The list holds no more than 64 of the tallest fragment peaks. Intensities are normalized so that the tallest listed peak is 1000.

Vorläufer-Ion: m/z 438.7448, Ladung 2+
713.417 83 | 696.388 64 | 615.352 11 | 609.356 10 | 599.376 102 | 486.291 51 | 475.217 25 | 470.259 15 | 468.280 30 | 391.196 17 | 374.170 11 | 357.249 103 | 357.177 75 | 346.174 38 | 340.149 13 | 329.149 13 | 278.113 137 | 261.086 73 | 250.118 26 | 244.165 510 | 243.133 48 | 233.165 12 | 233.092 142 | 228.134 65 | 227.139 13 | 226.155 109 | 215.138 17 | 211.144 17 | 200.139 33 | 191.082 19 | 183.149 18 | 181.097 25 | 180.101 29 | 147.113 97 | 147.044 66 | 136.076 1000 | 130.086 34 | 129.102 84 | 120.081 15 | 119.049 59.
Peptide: YNIELPK, probability 0.99
Molecular formula: C41H65N9O12
Explained intensity: 86%
Measured neutral mass: 875.475 Da
Order taken from the database: none
Marked peaks: y1 = 147.113, y2 = 244.165, y3 = 357.249, y4 = 486.291, y5 = 599.376, y6 = 713.417, b2 = 278.113, b3 = 391.196, y1-H2O = 129.102, y1-NH3 = 130.086, y2-H2O = 226.155, y2-NH3 = 227.139, y4-H2O = 468.280, y6-NH3 = 696.388, b2-NH3 = 261.086, b3-NH3 = 374.170, a2 = 250.118, internal-LP-CO = 183.149, internal-NI-CO = 200.139, internal-LP = 211.144, internal-IE-CO = 215.138, internal-NI = 228.134, internal-IE = 243.133, internal-NIE = 357.177, internal-NIEL = 470.259, immonium Y = 136.076

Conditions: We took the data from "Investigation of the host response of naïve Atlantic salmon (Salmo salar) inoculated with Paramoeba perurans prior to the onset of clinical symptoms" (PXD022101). Organism: Salmo salar. Conditions of this sample: material: blood serum. Proteolysis: trypsin. Note that the data were acquired on Q Exactive with HCD fragmentation.